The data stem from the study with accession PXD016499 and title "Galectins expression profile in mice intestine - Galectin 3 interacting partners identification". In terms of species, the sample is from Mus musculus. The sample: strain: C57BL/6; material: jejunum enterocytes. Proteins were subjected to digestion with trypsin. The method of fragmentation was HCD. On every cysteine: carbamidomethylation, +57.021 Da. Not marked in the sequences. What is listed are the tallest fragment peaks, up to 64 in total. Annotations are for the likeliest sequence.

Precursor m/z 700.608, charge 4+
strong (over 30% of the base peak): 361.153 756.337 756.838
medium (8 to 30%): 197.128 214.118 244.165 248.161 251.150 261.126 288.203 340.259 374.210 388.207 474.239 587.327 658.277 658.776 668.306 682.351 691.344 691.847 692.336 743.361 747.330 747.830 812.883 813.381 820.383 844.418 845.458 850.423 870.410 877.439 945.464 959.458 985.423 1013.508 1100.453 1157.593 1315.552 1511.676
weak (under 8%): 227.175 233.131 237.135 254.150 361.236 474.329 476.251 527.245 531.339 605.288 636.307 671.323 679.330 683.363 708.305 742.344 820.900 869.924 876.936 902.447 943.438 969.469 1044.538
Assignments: 813.38 (b14-H2O^2 iso1); 251.15 (b2); 812.88 (b14-H2O^2); 845.46 (b8); 945.46 (y9); 743.36 (y7); 1013.51 (y18^2); 850.42 (y23^3); 877.44 (y16^2 iso1); 844.42 (y8); 388.21 (b3); 876.94 (y16^2); 1044.54 (y10); 969.47 (y17-NH3^2)
Possible sequences:
* LHHVSSLAW[+15.9949]LDEHTLVTTSHDASVK (toss-up)
Precursor neutral mass: 2798.403 Da